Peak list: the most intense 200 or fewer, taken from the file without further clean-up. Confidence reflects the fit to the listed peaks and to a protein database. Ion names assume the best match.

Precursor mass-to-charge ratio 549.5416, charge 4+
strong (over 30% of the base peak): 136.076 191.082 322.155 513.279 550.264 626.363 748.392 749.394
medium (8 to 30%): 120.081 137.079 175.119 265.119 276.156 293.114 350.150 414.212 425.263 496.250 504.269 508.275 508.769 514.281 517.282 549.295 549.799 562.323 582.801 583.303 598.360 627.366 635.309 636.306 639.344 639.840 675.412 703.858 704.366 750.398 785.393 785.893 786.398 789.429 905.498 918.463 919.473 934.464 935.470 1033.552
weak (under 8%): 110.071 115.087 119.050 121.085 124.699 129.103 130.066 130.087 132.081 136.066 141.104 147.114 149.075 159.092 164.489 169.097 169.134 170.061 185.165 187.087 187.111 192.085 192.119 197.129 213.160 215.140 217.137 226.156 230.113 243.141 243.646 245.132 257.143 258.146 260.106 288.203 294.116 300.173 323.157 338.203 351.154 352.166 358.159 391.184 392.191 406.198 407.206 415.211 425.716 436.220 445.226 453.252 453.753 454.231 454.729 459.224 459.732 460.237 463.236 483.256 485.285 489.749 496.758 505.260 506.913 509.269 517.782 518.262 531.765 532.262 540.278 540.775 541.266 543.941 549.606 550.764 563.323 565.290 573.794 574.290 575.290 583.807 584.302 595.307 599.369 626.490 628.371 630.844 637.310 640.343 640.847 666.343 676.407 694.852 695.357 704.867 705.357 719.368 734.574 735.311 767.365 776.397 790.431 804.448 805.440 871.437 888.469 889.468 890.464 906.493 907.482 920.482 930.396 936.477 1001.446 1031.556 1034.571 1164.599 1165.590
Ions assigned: y1 175.119, y2 288.203, y3 425.263, y4 562.323, y5 675.412, y5^2 338.203, y6 804.448, y7 905.498, y7^2 453.252, y8 1033.552, y8^2 517.282, y9 1164.599, y9^2 582.801, y10^2 639.344, y11^2 703.858, y12^2 785.393, b3 414.212, b4 513.279, b4^2 257.143, b5 626.363, b6 789.429, b7 918.463, b8 1031.556, y7-NH3 888.469, y8-H2O^2 508.275, y8-NH3^2 508.769, y9-H2O^2 573.794, y11-H2O^2 694.852, y11-NH3^2 695.357, y12-H2O^2 776.397, b4-NH3 496.250, a4 485.285, internal VI-CO 185.165, internal VI 213.160, internal LM-CO 217.137, internal QT 230.113, internal LM 245.132, internal MQ 260.106, internal YE-CO 265.119, internal YE 293.114, internal IYE 406.198, imm. H 110.071, imm. Y 136.076, imm. Y 13C 137.079, internal YE 13C 294.116, b3 13C 415.211, y7^2 13C 453.753, y8-NH3^2 13C 509.269, b4 13C 514.281, y8^2 13C 517.782, y4 13C 563.323, y9-H2O^2 13C 574.290, y9^2 13C 583.303, y9^2 13C2 583.807, b5 13C 627.366, b5 13C2 628.371, y10^2 13C 639.840, y10^2 13C2 640.343, y10^2 13C3 640.847, y11^2 13C 704.366, y11^2 13C2 704.867, y12^2 13C 785.893, y12^2 13C2 786.398, b6 13C 790.431, y7-NH3 13C 889.468, y7 13C 906.493, b7 13C 919.473, b7 13C2 920.482
Match: RQEVIYELMQTELHHIR
Assignment confidence: almost certain, 99%
Alternative assignments: n/a
Mods: none; Formula: C96H155N29O28S; Calculated mass: 2194.1317 Da; Precursor mass error: +2.5 ppm; Explained intensity: 51%; Protein: A-kinase anchor protein 13 (Akap13, E9Q394); Residues: 1958-1974; Precursor neutral mass: 2194.137 Da; Residues the ladder does not order: R1-E3
Likely interfering peptide: YWLMLDEK/2 at m/z 549.27, with y1 147.114, y2 276.156, b2 350.150, y3 391.184, b3 463.236, y4 504.269, y5 635.309, y6 748.392

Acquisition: Taxon: Mus musculus. Enzyme: trypsin. Instrument used: Orbitrap Exploris 480. Fragmentation used: HCD.